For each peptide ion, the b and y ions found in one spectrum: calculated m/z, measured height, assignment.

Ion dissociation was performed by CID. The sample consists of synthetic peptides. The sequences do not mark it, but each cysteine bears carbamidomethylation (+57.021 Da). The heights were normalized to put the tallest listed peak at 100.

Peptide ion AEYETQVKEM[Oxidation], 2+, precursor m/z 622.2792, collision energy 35
201.087	4	b2
295.096	6	y2
364.150	7	b3
376.186	2	y6^2
423.191	54	y3
475.235	2	b8^2
493.193	14	b4
522.259	100	y4
539.756	1	b9^2
586.761	2	y9^2
594.241	9	b5
650.318	17	y5
722.299	17	b6
751.365	35	y6
821.368	34	b7
880.408	14	y7
949.463	5	b8
1043.471	13	y8
1078.505	10	b9

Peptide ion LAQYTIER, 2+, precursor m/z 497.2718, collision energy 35
175.119	5	y1
185.128	17	b2
304.162	20	y2
313.187	27	b3
405.211	93	y6^2
417.246	21	y3
440.730	7	y7^2
476.250	16	b4
518.293	40	y4
577.298	8	b5
681.357	100	y5
690.382	4	b6
809.415	61	y6
819.425	5	b7
880.452	11	y7

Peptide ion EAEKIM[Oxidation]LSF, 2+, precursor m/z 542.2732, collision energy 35
166.086	62	y1
201.087	21	b2
253.118	100	y2
330.130	7	b3
366.202	73	y3
416.218	7	b7^2
442.233	16	y7^2
458.225	5	b4
459.734	68	b8^2
477.752	2	y8^2
513.238	61	y4
571.309	11	b5
626.322	29	y5
718.344	23	b6
754.417	30	y6
831.428	36	b7
883.459	29	y7
918.460	46	b8

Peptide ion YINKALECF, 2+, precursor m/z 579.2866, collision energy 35
166.086	5	y1
277.155	31	b2
326.117	40	y2
391.198	42	b3
416.732	27	b7^2
441.213	4	y7^2
455.159	39	y3
496.747	100	b8^2
497.755	41	y8^2
519.293	18	b4
568.244	13	y4
590.330	9	b5
639.281	10	y5
703.414	69	b6
767.376	8	y6
832.456	77	b7
881.419	91	y7
992.487	29	b8
994.503	2	y8